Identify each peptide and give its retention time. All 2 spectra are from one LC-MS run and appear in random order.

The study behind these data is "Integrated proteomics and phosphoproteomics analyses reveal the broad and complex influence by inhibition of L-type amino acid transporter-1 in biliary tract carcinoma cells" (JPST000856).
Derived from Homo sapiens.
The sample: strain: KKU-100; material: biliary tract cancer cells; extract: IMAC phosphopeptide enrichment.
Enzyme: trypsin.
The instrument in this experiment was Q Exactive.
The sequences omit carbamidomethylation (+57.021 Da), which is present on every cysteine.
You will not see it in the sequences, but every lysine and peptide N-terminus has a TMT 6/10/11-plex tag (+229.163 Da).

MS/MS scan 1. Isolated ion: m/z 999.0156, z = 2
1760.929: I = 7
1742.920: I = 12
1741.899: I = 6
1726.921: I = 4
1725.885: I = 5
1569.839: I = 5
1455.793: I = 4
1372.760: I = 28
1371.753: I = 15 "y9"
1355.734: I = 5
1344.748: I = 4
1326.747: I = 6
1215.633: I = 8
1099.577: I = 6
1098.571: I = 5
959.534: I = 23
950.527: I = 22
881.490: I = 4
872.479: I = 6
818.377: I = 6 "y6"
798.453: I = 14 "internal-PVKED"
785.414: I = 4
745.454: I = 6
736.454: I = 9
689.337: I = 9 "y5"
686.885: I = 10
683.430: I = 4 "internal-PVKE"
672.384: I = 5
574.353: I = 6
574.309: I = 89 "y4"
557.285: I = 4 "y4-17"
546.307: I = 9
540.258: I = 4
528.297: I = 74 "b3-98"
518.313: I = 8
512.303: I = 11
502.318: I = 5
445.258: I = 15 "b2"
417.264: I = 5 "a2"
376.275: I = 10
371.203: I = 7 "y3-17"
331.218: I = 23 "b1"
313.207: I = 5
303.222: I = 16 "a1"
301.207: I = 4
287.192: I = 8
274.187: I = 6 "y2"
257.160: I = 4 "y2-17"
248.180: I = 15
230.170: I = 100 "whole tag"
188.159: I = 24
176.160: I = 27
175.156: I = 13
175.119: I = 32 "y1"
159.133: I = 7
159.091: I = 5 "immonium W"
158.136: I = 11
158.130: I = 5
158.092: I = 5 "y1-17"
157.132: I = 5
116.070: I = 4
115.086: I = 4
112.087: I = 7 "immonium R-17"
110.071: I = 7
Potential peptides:
1. TNT[Phospho]PVKEDWNVR: 0.99
tR = 56.3 min

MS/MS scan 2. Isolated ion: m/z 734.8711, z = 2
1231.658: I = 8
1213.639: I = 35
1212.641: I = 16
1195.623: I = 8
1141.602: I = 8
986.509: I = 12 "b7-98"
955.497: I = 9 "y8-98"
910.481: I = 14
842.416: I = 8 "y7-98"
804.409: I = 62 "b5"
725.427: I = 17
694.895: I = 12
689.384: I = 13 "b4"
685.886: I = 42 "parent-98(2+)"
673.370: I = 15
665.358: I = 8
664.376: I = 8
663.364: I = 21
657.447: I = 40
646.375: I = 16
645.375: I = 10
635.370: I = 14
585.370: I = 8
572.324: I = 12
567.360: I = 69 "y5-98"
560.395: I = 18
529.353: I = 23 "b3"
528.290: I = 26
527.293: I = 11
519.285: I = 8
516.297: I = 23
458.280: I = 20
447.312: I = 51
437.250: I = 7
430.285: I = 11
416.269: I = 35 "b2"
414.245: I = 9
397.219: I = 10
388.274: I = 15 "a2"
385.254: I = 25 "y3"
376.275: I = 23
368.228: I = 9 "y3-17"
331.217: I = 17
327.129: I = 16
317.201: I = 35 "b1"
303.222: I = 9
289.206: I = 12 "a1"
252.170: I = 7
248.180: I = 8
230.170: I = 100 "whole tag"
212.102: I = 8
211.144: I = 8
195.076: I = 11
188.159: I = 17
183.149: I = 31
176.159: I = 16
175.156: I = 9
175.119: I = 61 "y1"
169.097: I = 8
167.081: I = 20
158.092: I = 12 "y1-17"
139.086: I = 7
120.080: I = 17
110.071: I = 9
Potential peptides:
1. SVICDIS[Phospho]PLR: 0.90
tR = 70.3 min